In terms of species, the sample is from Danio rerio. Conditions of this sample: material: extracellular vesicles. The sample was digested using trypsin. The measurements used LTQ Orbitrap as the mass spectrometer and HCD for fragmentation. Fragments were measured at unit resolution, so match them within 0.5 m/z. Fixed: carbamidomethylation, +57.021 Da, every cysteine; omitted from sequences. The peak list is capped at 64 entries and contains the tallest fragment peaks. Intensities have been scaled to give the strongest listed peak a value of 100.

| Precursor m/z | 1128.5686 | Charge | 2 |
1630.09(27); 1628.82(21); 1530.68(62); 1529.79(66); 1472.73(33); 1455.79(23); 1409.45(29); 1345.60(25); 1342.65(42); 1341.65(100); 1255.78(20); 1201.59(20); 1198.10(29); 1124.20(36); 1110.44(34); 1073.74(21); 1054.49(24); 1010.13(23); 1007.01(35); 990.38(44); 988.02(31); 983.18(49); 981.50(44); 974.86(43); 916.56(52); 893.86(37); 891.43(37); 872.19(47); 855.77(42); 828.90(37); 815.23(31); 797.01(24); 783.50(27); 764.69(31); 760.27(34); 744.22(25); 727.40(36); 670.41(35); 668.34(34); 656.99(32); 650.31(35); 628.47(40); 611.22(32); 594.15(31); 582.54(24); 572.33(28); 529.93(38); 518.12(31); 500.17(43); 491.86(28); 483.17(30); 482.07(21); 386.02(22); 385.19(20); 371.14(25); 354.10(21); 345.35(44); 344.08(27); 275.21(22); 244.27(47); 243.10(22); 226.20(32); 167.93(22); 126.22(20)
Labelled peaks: 244.27 is y2 | 345.35 is y3 | 572.33 is y6 | 1341.65 is y13 | 1472.73 is y14 | 1529.79 is y15 | 1628.82 is y16 | 815.23 is y16++ | 386.02 is b4 | 500.17 is b5 | 628.47 is b6 | 727.40 is b7 | 226.20 is y2-H2O | 1455.79 is y14-NH3 | 482.07 is b5-H2O | 483.17 is b5-NH3 | 611.22 is b6-NH3 | 1342.65 is y13 M+1 | 1530.68 is y15 M+1
Sequence: VSAQNQVGMSQPTNLEGAVTPK
Probability correct: 90%
Competing matches: none
Elemental formula: C94H158N28O34S
Theoretical neutral mass: 2255.1216 Da
Source protein: Titin isoform X1 (ttn.1, A0AC58GHJ4)
Residues: 12857-12878
Species: Danio rerio
Precursor neutral mass: 2255.123 Da
Order not fixed by the main ion series: V1-Q4, S10-E16, G17-V19, P21-K22